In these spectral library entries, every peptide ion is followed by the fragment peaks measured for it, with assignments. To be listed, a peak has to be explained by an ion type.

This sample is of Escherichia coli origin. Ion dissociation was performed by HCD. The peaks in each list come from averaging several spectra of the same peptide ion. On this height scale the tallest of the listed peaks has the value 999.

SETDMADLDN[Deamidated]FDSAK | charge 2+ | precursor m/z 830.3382
1) 217.081|999 [b(2)]
2) 189.087|734 [a(2)]
3) 567.277|412 [y(5)]
4) 147.113|364 [y(1)]
5) 682.304|337 [y(6)]
6) 305.181|331 [y(3)]
7) 129.102|315 [y(1)-H2O]
8) 1096.477|237 [y(10)]
9) 1025.440|231 [y(9)]
10) 130.086|227 [y(1)-NH3]
11) 420.208|222 [y(4)]
12) 120.081|221 [imm F]
13) 797.329|181 [y(7)]
14) 910.416|169 [y(8)]
15) 201.123|160 [y(2)-NH3]
16) 433.155|136 [b(4)]
17) 218.150|126 [y(2)]
18) 415.142|122 [b(4)-H2O]
19) 219.079|119 [internal DM-CO]
20) 199.071|114 [b(2)-H2O]
21) 247.074|93 [internal DM]
22) 348.122|92 [internal TDM]
23) 300.119|84 [b(3)-H2O]
24) 1227.520|80 [y(11)]
25) 350.134|67 [internal FDS]
26) 332.124|64 [internal FDS-H2O]
27) 159.077|58 [internal SA]
28) 200.139|57 [y(2)-H2O]
29) 493.156|52 [internal DN[Deamidated]FD]
30) 187.071|51 [internal AD]
31) 185.056|51 [internal DS-H2O]
32) 330.111|50 [internal TDM-H2O]
33) 1342.552|49 [y(12)]
34) 1443.593|46 [y(13)]
35) 402.198|45 [y(4)-H2O]
36) 203.066|40 [internal DS]
37) 459.169|40 [internal DLDN[Deamidated]]
38) 300.154|33 [internal ADL]
39) 546.186|32 [b(5)-H2O]
Conf.: almost certain

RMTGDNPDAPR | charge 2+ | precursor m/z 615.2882
1) 343.209|999 [y(3)]
2) 887.367|779 [b(8)]
3) 561.243|459 [b(5)]
4) 606.775|428 [p-NH3++]
5) 669.331|377 [y(6)]
6) 175.119|294 [y(1)]
7) 255.145|233 [y(2)-NH3]
8) 958.401|145 [b(9)]
9) 870.338|107 [b(8)-NH3]
10) 1073.462|103 [y(10)]
11) 675.286|100 [b(6)]
12) 272.172|84 [y(2)]
13) 157.108|83 [y(1)-H2O]
14) 544.218|82 [b(5)-NH3]
15) 606.284|76 [p-H2O++]
16) 112.087|70 [imm R-NH3]
17) 942.419|55 [y(9)]
18) 555.288|47 [y(5)]
19) 326.182|39 [y(3)-NH3]
20) 158.092|31 [y(1)-NH3]
21) 213.087|30 [internal PD]
Conf.: almost certain

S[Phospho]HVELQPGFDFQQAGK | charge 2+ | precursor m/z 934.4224
1) 1094.527|999 [y(10)]
2) 676.341|502 [b(6)-H3PO4]
3) 306.156|419 [b(3)-H3PO4]
4) 435.199|375 [b(4)-H3PO4]
5) 548.284|353 [b(5)-H3PO4]
6) 885.437|302 [p-H3PO4++]
7) 305.065|234 [b(2)]
8) 1464.714|190 [y(13)]
9) 1205.564|190 [y(11)-NH3]
10) 404.133|181 [b(3)]
11) 129.102|171 [y(1)-H2O]
12) 678.359|156 [y(6)]
13) 207.088|154 [b(2)-H3PO4]
14) 533.176|134 [b(4)]
15) 774.322|121 [b(6)]
16) 646.260|118 [b(5)]
17) 1222.583|115 [y(11)]
18) 1335.672|106 [y(12)]
19) 147.113|98 [y(1)]
20) 275.171|93 [y(3)]
21) 403.230|84 [y(4)]
22) 997.472|81 [y(9)]
23) 793.384|76 [y(7)]
24) 204.134|75 [y(2)]
25) 376.138|60 [a(3)]
26) 531.288|59 [y(5)]
27) 1204.572|56 [y(11)-H2O]
28) 229.118|37 [internal VE]
29) 1563.780|34 [y(14)]
30) 237.134|32 [internal HV]
31) 130.086|31 [y(1)-NH3]
32) 386.203|30 [y(4)-NH3]
33) 417.178|28 [internal PGFD]
34) 391.160|27 [internal DFQ]
Conf.: almost certain